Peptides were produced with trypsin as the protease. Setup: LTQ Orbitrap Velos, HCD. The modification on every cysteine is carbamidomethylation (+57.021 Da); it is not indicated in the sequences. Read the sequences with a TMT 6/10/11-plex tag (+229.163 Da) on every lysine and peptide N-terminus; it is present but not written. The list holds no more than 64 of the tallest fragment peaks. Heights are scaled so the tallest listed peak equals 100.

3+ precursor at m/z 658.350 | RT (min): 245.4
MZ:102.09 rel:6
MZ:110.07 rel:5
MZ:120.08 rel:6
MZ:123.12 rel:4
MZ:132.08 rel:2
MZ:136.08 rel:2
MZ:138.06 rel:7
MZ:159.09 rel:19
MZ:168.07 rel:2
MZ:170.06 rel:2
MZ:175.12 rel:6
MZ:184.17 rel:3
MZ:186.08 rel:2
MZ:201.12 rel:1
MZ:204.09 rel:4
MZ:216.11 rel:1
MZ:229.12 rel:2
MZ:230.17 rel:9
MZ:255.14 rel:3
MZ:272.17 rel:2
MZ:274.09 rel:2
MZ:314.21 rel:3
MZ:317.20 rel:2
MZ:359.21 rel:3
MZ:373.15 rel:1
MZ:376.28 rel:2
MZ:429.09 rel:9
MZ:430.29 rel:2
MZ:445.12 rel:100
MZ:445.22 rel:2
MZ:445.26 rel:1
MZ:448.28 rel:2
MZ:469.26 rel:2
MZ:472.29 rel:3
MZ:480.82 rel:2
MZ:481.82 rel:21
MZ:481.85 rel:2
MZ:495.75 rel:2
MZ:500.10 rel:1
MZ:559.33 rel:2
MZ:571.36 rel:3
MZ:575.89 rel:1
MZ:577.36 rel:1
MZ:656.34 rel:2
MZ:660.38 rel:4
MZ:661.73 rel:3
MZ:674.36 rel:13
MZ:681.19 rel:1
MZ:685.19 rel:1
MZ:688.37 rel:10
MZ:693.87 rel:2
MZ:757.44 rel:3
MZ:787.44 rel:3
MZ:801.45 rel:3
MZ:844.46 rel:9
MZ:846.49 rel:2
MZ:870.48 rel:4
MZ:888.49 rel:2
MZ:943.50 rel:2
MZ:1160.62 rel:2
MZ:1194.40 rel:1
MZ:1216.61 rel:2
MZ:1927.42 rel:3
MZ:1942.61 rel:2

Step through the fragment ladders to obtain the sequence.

The 3+ precursor ion, m/z 658.350, has neutral mass 1972.028 Da.

We read the y series from the C-terminus, starting from water plus a proton (19.018):
y1 175.12: +156.10 = R
y2 272.17: +97.05 = P
y3 359.21: +87.04 = S
y4 472.29: +113.08 = L/I
y5 571.36: +99.07 = V
y6 757.44: +186.08 = W
y? 943.50: +186.06 = a gap, perhaps W, or A + D, or E + G
Delta mass, final y ion to intact peptide (MH+): 1029.54 = a gap of unknown composition

b series, read from the N-terminus, starting from a proton (1.007):
b1 317.20: +316.19 = S with the terminal +229.16
b2 430.29: +113.09 = L/I
b3 559.33: +129.04 = E
b4 674.36: +115.03 = D
b5 787.44: +113.08 = L/I
b6 844.46: +57.02 = G
b? 1216.61: +372.15 = possibly W + W

b 844.46 plus y 943.50 differs from the neutral mass plus two protons by 186.08 = W

Together the steps give SLEDLGW[186.06 Da]WVLSPR, with each open stretch written as its mass. Mass does not tell L from I, so L stands for either.

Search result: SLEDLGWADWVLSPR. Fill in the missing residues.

186.06 Da is AD, whose residues add up to 186.064.
Calculated mass 1972.026 Da; observed 1972.028 Da.

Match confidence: confident
Peaks accounted for:
159.09: imm. W
175.12: y1
230.17: intact tag
255.14: y2-17
272.17: y2
317.20: b1
359.21: y3
373.15: internal WAD
430.29: b2
472.29: y4
559.33: b3
571.36: y5
656.34: b4-18
674.36: b4
757.44: y6
787.44: b5
844.46: b6
943.50: y8
1216.61: b9